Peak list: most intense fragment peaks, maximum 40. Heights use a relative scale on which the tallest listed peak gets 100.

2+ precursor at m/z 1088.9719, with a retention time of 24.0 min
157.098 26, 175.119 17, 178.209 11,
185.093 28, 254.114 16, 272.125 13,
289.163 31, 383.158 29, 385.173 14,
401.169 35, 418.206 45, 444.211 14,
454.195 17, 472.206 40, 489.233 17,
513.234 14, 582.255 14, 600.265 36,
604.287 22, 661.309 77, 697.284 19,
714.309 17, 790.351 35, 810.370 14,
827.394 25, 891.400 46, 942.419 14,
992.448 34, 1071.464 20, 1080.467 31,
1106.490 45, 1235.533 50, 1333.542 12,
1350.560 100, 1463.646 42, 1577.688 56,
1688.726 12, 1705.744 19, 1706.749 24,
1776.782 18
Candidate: SPSEAQNLDENTTEGWENR
Estimated probability: 99%
Mods: none; Molecular formula: C88H133N27O38; Bonds covered: 17 of 18; Protein match: Histone-lysine N-methyltransferase SETD5 (SETD5, Q9C0A6); Residues: 191-209; Observed mass: 2175.929 Da; Termini: one end was not made by the enzyme
Labelled peaks:
1350.560 y11
661.309 y5
1577.688 y13
1235.533 y10
891.400 y7
418.206 y3
1106.490 y9
1463.646 y12
472.206 b5
600.265 b6
790.351 y6
401.169 b4
992.448 y8
289.163 y2
1080.467 parent-NH3(2+)
383.158 b4-H2O
185.093 b2
157.098 a2
827.394 b8
1706.749 y14+i
604.287 y4
1071.464 b10
697.284 b7-NH3
1705.744 y14
1776.782 y15
175.119 y1
454.195 b5-H2O
714.309 b7
254.114 b3-H2O
942.419 b9
810.370 b8-NH3
444.211 a5
513.234 int PSEAQ
385.173 int PSEA
582.255 b6-H2O
272.125 b3
1333.542 y11-NH3
1688.726 y14-NH3

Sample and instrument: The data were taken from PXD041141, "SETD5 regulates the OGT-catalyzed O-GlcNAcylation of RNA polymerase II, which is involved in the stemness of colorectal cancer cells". The sample was prepared from Homo sapiens. Sample conditions: material: cells; genotype: overexpression of Flag-tagged SETD5 and OGT; treatment: Thiamet-G (OGA inhibitor); extract: anti-FLAG immunoprecipitation, SETD5 gel band in-gel tryptic digest. The digest was prepared with trypsin. Acquisition: HCD on Orbitrap Fusion Lumos.